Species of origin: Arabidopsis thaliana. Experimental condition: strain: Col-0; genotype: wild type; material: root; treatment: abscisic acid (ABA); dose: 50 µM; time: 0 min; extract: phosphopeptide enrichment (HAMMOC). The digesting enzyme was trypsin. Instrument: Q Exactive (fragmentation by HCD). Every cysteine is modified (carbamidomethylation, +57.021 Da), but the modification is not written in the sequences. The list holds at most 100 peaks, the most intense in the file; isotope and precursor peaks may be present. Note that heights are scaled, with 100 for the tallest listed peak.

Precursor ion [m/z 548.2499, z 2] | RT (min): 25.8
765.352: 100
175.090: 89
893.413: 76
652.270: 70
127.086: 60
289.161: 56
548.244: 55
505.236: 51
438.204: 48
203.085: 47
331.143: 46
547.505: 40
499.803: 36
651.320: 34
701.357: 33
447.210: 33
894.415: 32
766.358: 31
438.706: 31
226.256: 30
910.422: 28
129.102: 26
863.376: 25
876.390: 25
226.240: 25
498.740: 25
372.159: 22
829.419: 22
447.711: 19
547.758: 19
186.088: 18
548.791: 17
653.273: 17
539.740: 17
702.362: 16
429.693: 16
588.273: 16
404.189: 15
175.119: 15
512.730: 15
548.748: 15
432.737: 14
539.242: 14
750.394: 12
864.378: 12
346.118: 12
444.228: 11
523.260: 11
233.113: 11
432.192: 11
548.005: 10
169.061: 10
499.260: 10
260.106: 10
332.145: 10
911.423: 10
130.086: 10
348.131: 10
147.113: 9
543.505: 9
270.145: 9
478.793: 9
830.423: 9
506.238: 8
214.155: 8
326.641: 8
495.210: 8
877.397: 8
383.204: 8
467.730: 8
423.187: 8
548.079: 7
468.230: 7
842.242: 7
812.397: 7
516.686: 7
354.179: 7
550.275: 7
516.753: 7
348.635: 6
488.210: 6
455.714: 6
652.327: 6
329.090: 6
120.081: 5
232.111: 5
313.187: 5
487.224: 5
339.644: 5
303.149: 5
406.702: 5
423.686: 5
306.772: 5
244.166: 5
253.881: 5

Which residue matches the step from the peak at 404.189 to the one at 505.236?
The step is 101.047; threonine (T) has residue mass 101.048 and matches it.

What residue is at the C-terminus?
R (arginine).

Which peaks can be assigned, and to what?
y6 at 765.35 | a2 at 175.09 | y7 at 893.41 | y5 at 652.27 | y2 at 289.16 | y4 at 505.24 | y7-18^2 at 438.20 | b2 at 203.09 | b3 at 331.14 | y6-64 at 701.36 | y7^2 at 447.21 | y7 isotope at 894.42 | y6 isotope at 766.36 | y7-18^2 isotope at 438.71 | y7-17 at 876.39 | y7-64 at 829.42 | y7^2 isotope at 447.71 | y5 isotope at 653.27 | precursor-17^2 at 539.74 | y6-64 isotope at 702.36 | y5-64 at 588.27 | y3 at 404.19 | y1 at 175.12 | y8^2 at 512.73 | precursor-18^2 at 539.24 | b4 at 444.23 | MQ internal at 260.11 | b3 isotope at 332.15 | y7-64 isotope at 830.42 | y4 isotope at 506.24 | y5^2 at 326.64 | y7-17 isotope at 877.40 | y4-17 at 488.21 | MQ-28 internal at 232.11 | y4-18 at 487.22 | a3 at 303.15

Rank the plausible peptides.
AMQLM(+15.99)TDNR - 99%

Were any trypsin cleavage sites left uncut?
No site was missed.